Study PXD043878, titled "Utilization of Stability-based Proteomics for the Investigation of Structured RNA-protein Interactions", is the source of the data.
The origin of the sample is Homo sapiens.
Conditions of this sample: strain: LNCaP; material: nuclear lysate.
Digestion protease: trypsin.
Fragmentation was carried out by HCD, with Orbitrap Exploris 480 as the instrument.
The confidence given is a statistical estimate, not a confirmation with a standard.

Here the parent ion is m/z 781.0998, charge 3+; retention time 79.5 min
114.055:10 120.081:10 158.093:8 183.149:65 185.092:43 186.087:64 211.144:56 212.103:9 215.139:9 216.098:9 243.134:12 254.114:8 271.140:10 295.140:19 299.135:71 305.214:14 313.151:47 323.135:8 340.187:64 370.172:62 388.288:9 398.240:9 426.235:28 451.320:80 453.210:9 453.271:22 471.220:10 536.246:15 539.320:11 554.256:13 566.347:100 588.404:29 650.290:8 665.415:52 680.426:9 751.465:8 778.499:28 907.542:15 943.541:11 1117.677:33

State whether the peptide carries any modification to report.
Yes. Mods: acetylation on the N-terminus and a TMTpro tag on K19.

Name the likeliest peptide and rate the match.
(+42.01)-AANATTNPSQLLPLELVDK(+304.21) (99%)

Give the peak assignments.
{"y2": 566.347, "y1": 451.320, "b3": 299.135, "internal-LP-CO": 183.149, "internal-AN": 186.087, "internal-PLE": 340.187, "b4": 370.172, "internal-LP": 211.144, "y3": 665.415, "internal-TNP": 313.151, "b2": 185.092, "y7": 1117.677, "y4": 778.499, "internal-PSQL": 426.235, "internal-LPLE": 453.271, "internal-TNP-H2O": 295.140, "y5": 907.542, "whole tag": 305.214, "b6-H2O": 554.256, "internal-LE": 243.134, "internal-PSQLL": 539.320, "b5": 471.220, "a3": 271.140, "b1": 114.055, "internal-NP": 212.103, "internal-LE-CO": 215.139, "internal-TN": 216.098, "b5-H2O": 453.210, "internal-AN-CO": 158.093}

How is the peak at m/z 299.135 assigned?
The peak at m/z 299.135 belongs to b3, i.e. the first 3 residues (AAN), charge 1+.

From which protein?
U6 snRNA-associated Sm-like protein LSm5 (LSM5, Q9Y4Y9), residues 2 to 20.

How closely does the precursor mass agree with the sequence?
The calculated m/z comes out at 781.1027, for an error of -3.7 ppm.